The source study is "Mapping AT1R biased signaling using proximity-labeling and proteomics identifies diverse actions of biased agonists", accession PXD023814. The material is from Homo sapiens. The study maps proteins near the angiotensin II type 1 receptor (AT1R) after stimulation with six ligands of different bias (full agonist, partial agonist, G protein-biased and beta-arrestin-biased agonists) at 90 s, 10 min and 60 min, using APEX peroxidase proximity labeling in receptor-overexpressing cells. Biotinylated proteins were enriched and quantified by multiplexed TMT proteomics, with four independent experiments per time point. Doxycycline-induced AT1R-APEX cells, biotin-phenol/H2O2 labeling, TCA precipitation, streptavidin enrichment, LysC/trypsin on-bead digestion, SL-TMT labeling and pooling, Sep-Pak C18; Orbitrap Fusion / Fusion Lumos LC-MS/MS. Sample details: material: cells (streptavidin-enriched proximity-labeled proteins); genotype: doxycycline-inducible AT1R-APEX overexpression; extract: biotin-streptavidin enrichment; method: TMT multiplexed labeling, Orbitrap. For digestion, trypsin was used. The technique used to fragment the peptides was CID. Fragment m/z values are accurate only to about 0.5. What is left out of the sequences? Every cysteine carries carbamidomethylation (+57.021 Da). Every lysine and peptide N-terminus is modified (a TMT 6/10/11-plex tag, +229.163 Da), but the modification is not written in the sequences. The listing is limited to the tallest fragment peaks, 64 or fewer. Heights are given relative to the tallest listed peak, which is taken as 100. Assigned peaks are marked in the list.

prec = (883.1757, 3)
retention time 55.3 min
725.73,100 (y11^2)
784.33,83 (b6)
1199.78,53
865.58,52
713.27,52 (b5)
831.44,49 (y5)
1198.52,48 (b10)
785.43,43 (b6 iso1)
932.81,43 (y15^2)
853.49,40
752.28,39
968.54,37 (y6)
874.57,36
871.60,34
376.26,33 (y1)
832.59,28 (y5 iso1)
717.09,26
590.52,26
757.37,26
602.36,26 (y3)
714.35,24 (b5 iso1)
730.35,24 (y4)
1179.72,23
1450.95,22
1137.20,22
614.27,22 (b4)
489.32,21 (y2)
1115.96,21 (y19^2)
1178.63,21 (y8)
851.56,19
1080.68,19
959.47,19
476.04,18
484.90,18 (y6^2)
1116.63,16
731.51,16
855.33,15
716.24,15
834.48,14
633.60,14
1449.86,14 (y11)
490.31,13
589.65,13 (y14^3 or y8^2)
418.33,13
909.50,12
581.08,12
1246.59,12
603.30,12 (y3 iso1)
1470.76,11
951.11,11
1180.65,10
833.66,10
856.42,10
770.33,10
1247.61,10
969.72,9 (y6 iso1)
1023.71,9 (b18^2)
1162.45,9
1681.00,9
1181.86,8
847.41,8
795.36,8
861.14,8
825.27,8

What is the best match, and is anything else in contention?
1. TSPVVAPTSEPSSPLHTQLLK (0.99)